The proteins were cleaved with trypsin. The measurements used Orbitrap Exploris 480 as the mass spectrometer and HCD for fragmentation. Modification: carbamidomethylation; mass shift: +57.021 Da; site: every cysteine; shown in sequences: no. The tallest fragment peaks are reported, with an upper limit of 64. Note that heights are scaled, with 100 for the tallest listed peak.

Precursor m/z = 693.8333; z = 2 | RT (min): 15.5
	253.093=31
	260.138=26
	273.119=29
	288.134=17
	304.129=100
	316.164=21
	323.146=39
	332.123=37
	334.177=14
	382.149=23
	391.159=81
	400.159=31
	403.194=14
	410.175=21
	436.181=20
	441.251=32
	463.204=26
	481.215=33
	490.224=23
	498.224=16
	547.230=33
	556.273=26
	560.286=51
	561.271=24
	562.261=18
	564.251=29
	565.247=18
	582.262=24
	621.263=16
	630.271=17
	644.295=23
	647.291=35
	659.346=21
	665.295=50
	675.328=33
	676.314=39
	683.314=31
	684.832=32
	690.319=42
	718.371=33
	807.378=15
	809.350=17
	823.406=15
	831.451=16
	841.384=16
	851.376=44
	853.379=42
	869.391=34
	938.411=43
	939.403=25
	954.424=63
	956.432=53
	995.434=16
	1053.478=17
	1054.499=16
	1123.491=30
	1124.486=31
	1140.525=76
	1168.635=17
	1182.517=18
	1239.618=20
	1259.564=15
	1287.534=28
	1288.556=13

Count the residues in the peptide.
Residue count: 13.

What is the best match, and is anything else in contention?
FVSVTYGANSGER
Confidence: secure, 99%

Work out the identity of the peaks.
b3-H2O = 316.16, b3 = 334.18, y5 = 562.26, parent-H2O++ = 684.83, y7 = 690.32, y8 = 853.38, y9 = 954.42, y10 = 1053.48, y11-NH3 = 1123.49, y11-NH3 iso1 = 1124.49, y11 = 1140.53, y12 = 1239.62